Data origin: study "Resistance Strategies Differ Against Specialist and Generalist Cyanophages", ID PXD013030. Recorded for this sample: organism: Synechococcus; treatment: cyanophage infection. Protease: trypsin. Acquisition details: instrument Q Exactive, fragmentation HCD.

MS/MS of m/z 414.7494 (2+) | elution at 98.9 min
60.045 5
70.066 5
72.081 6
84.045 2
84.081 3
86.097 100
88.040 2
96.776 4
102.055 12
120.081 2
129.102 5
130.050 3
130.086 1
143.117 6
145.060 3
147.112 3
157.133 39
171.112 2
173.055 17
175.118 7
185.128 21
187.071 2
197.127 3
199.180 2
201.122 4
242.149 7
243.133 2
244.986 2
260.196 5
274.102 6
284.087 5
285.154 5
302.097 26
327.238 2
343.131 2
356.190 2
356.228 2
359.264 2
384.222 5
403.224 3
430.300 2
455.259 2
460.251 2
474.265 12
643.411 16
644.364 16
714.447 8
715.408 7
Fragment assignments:
- 72.081: imm(V)
- 84.045: imm(E-H2O)
- 86.097: imm(L/I)
- 102.055: imm(E)
- 143.117: internal GI-CO
- 157.133: a2
- 171.112: internal GI
- 175.118: y1
- 185.128: b2
- 242.149: b3
- 403.224: y3
- 474.265: y4
- 644.364: y6
- 715.408: y7
ID: LAGIAVER
Conf.: almost certain, 99%
Calculated mass: 827.4865 Da | Matched intensity: 60% | Cleavages seen: 6 of 7 | Neutral mass: 827.484 Da
Likely co-fragmented peptide: LAGGVAVIK [z=2] - y1 147.112, y2 260.196, y3 359.264, y4 430.300, y7 643.411, y8 714.447